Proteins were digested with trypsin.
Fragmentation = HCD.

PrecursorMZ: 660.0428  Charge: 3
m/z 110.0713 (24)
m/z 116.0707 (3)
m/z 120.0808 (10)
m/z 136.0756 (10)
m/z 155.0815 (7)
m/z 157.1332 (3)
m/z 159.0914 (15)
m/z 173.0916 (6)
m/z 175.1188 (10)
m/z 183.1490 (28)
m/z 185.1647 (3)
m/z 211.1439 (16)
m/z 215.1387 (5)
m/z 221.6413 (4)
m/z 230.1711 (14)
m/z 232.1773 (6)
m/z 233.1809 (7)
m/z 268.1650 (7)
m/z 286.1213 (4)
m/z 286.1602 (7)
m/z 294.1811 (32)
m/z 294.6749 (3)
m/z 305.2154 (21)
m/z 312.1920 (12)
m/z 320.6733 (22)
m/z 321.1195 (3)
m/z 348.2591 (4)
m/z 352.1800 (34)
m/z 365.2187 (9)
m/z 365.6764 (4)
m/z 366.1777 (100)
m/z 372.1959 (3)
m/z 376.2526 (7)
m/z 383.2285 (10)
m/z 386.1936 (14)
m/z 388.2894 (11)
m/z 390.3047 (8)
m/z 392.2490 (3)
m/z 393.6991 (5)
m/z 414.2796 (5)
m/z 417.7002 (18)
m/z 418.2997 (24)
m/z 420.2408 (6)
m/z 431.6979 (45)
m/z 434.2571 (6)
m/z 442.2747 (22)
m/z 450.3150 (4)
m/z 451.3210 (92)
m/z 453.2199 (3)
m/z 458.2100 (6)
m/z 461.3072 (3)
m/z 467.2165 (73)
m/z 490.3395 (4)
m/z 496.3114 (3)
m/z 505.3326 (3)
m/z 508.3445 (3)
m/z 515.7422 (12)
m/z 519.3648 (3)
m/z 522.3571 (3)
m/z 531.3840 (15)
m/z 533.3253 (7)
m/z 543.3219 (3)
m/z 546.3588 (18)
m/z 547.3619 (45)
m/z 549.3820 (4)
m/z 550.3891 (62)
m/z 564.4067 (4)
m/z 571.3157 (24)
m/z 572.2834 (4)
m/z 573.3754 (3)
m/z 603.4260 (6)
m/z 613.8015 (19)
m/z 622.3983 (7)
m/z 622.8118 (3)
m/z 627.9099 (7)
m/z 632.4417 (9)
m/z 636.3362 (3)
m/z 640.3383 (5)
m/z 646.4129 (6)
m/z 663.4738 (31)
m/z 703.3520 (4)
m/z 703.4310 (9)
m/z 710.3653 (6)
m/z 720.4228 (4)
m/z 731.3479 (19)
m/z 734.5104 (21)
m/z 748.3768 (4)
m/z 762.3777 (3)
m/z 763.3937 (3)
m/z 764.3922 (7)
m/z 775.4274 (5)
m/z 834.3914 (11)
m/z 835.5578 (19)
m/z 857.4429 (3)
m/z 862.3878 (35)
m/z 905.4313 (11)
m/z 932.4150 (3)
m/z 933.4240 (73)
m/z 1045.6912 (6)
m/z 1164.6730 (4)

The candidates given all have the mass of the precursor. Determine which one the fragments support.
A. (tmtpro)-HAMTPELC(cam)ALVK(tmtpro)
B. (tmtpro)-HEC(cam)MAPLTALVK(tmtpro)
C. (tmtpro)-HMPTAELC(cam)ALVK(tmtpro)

It's B: (tmtpro)-HEC(cam)MAPLTALVK(tmtpro). Matched b and y ions: 8 for A, 19 for B and 8 for C.

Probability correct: 99%
Fragment assignments: [(451.3210, "y1"), (550.3891, "y2"), (663.4738, "y3"), (734.5104, "y4"), (835.5578, "y5"), (1045.6912, "y7"), (442.2747, "b1"), (221.6413, "b1++"), (571.3157, "b2"), (286.1602, "b2++"), (731.3479, "b3"), (366.1777, "b3++"), (862.3878, "b4"), (431.6979, "b4++"), (933.4240, "b5"), (467.2165, "b5++"), (515.7422, "b6++"), (572.2834, "b7++"), (622.8118, "b8++"), (458.2100, "b5-H2O++"), (613.8015, "b8-H2O++"), (414.2796, "a1"), (543.3219, "a2"), (703.3520, "a3"), (834.3914, "a4"), (905.4313, "a5"), (155.0815, "TA-H2O internal"), (173.0916, "TA internal"), (183.1490, "PL-CO internal"), (211.1439, "PL internal"), (215.1387, "LT internal"), (294.1811, "PLT-H2O internal"), (312.1920, "PLT internal"), (383.2285, "APLT internal"), (496.3114, "PLTAL internal"), (110.0713, "imm. H"), (305.2154, "cleaved tag")]